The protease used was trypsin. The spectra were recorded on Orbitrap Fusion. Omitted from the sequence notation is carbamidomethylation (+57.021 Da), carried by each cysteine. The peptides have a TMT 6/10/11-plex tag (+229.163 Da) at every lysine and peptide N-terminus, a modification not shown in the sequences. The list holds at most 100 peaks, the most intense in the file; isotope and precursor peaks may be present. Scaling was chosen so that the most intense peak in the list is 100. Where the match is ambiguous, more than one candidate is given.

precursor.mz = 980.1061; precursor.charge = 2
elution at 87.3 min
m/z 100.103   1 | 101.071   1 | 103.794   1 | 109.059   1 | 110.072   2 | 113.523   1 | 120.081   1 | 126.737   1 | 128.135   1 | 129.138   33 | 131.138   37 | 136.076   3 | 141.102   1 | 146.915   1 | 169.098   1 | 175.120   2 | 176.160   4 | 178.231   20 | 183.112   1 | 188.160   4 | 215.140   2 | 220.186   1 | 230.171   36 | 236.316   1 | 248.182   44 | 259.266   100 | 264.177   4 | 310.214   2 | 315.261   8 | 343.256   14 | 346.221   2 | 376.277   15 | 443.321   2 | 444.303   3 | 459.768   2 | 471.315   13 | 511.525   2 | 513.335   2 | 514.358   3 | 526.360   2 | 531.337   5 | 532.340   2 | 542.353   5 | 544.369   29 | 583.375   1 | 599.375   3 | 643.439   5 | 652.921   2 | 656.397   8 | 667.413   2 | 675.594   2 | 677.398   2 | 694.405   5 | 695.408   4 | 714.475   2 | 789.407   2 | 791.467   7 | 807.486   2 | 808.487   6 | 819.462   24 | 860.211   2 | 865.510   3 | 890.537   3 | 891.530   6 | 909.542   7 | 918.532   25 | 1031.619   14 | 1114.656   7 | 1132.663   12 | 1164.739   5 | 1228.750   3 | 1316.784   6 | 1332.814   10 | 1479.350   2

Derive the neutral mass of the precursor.
Evaluating 2 × (m/z − 1.00728) gives 1958.198 Da.

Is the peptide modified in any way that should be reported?
No reportable modification.

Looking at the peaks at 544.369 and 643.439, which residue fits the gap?
A gap of 99.070 fits valine (V), residue mass 99.068.

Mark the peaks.
y1 +K 376.277
y3 +PA 544.369
y4 +V 643.439
y5 +A 714.475
b1 +L 343.256
b2 +Q 471.315
b3 +A 542.353
b4 +G 599.375
b5 +G 656.397
b6 +Y 819.462
b7 +V 918.532
b8 +L 1031.619
b9 +T 1132.663
b11 +IA 1316.784
y3-H2O 526.360
b9-H2O 1114.656
a1 315.261
a2 443.321
a3 514.358
a6 791.467
a7 890.537
Q immonium 101.071
Y immonium 136.076
whole tag 230.171
reporter 128.135
reporter 129.138
reporter 131.138

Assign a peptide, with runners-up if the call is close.
LQAGGYVLTIAVPAK
Conf.: 0.99
Other contenders: n/a